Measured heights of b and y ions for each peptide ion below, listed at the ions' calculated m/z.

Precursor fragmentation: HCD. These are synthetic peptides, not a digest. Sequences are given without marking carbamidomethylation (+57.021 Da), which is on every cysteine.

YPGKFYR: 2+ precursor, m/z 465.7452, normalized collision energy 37
175.119 14 y1
261.123 3 b2
307.176 3 y4^2
335.687 5 y5^2
338.182 7 y2
384.214 45 y6^2
485.251 33 y3
593.308 2 b5
613.346 20 y4
670.367 100 y5
767.420 31 y6

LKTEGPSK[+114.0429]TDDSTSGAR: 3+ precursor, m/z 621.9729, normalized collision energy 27
175.119 2 y1
242.186 31 b2
246.156 1 y2
303.178 5 y3
343.234 5 b3
390.210 15 y4
455.199 3 y9^2
472.277 10 b4
478.264 11 b8^2
491.257 21 y5
528.788 11 b9^2
529.298 12 b5
576.268 10 y10^2
578.289 40 y6
586.301 17 b10^2
619.784 5 y11^2
626.351 2 b6
643.815 14 b11^2
668.310 31 y12^2
687.331 8 b12^2
693.316 33 y7
696.821 54 y13^2
713.383 5 b7
737.855 3 b13^2
761.342 13 y14^2
781.371 2 b14^2
808.343 38 y8
811.866 100 y15^2
875.914 11 y16^2
909.391 40 y9
955.521 4 b8
1056.568 1 b9
1151.529 2 y10
1238.561 1 y11
1392.635 1 y13

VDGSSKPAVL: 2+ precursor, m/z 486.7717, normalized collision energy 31
132.102 100 y1
215.103 73 b2
231.170 13 y2
272.124 11 b3
399.260 53 y4
614.387 14 y6
742.373 42 b8
758.441 62 y8
841.441 14 b9
873.468 58 y9

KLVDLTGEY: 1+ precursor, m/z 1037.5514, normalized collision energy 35
182.081 11 y1
242.186 22 b2
311.124 5 y2
341.255 84 b3
368.145 7 y3
456.282 100 b4
469.193 15 y4
569.366 70 b5
582.277 5 y5
670.413 40 b6
697.304 2 y6
727.435 18 b7
796.372 2 y7
856.477 37 b8

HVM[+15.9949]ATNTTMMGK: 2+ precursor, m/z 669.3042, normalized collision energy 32
147.113 24 y1
204.134 51 y2
237.135 100 b2
335.175 33 y3
384.170 4 b3
455.207 5 b4
466.215 17 y4
556.255 5 b5
567.263 10 y5
668.311 9 y6
771.345 4 b7
872.393 10 b8
883.401 6 y8
954.438 13 y9
1003.434 7 b9
1101.474 34 y10
1134.474 5 b10
1200.542 10 y11

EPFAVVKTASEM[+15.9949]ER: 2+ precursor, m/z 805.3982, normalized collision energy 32
175.119 19 y1
227.103 9 b2
304.162 4 y2
374.171 9 b3
445.208 35 b4
451.197 7 y3
484.229 13 y8^2
533.763 9 y9^2
544.277 42 b5
580.240 5 y4
583.298 9 y10^2
618.816 14 y11^2
643.345 14 b6
667.272 21 y5
692.350 14 y12^2
738.309 31 y6
740.877 36 y13^2
771.440 4 b7
839.356 84 y7
872.488 8 b8
943.525 2 b9
967.451 100 y8
1066.520 89 y9
1165.588 35 y10
1236.625 15 y11
1383.694 7 y12
1435.677 1 b13

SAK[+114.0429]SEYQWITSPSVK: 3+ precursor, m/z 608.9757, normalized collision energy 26
147.113 5 y1
159.076 6 b2
309.676 2 y6^2
366.219 5 y7^2
390.680 4 b6^2
401.214 12 b3
430.266 14 y4
454.709 9 b7^2
459.258 8 y8^2
488.246 2 b4
517.298 20 y5
547.749 14 b8^2
604.291 5 b9^2
617.289 8 b5
618.346 100 y6
654.815 2 b10^2
731.430 56 y7
780.352 12 b6
833.925 11 y13^2
908.411 37 b7
917.509 48 y8
1094.490 23 b8

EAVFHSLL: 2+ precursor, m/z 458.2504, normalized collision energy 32
132.102 100 y1
201.087 23 b2
245.186 5 y2
469.277 32 y4
616.345 36 y5
671.315 7 b6
715.414 17 y6

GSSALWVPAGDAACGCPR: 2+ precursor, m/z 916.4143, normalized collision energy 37
175.119 3 y1
272.172 6 y2
303.130 6 b4
416.214 6 b5
489.224 4 y4
602.293 6 b6
649.254 3 y5
701.362 4 b7
720.292 3 y6
791.329 32 y7
906.356 3 y8
963.377 5 y9
1034.414 4 y10
1131.467 100 y11
1230.535 18 y12
1416.615 10 y13

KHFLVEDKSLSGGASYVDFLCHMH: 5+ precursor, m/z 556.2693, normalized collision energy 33
156.077 100 y1
263.660 4 b4^2
266.161 21 b2
287.117 16 y2
292.607 4 y4^2
313.195 4 b5^2
349.149 8 y5^2
377.716 2 b6^2
407.844 2 y9^3
413.230 18 b3
422.683 22 y6^2
424.176 22 y3
435.229 2 b7^2
466.917 2 b13^3
480.197 30 y7^2
499.277 3 b8^2
526.314 18 b4
529.731 38 y8^2
542.793 4 b9^2
584.207 37 y4
599.335 3 b10^2
611.263 8 y9^2
625.382 11 b5
642.851 2 b11^2
654.779 9 y10^2
671.362 5 b12^2
690.297 2 y11^2
697.291 22 y5
699.872 11 b13^2
735.391 7 b14^2
754.425 5 b6
778.907 7 b15^2
844.359 13 y6
860.439 2 b16^2
869.452 7 b7
959.386 26 y7
1058.455 7 y8